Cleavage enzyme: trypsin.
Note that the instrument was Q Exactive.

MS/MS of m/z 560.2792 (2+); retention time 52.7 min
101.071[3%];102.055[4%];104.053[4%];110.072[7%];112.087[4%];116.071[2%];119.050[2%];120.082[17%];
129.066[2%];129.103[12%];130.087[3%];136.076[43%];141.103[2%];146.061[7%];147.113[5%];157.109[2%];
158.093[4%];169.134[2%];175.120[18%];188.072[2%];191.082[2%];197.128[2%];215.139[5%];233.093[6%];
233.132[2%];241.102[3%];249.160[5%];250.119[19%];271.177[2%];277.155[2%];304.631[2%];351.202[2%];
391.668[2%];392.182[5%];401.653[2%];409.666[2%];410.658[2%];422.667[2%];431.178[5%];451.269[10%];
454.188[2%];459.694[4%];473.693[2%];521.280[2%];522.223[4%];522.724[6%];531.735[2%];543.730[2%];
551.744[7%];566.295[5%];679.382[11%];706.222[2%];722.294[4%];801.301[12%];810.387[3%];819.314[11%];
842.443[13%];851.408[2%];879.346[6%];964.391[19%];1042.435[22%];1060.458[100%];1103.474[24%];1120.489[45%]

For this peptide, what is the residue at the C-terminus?
R = arginine.

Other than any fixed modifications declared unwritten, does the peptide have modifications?
None to report.

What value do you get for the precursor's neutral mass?
1118.544 Da = 2 × (m/z − 1.00728).

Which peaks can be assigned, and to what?
ion	m/z
imm R-NH3	112.087
imm Y	136.076
y1-H2O	157.109
y1-NH3	158.093
y1	175.120
a2	250.119
y2-NH3	271.177
int YLD	392.182
y3	451.269
y4	566.295
y5	679.382
y6	842.443

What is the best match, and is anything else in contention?
NYYLDYIR
Confidence in the match: 0.99
Close rivals: none close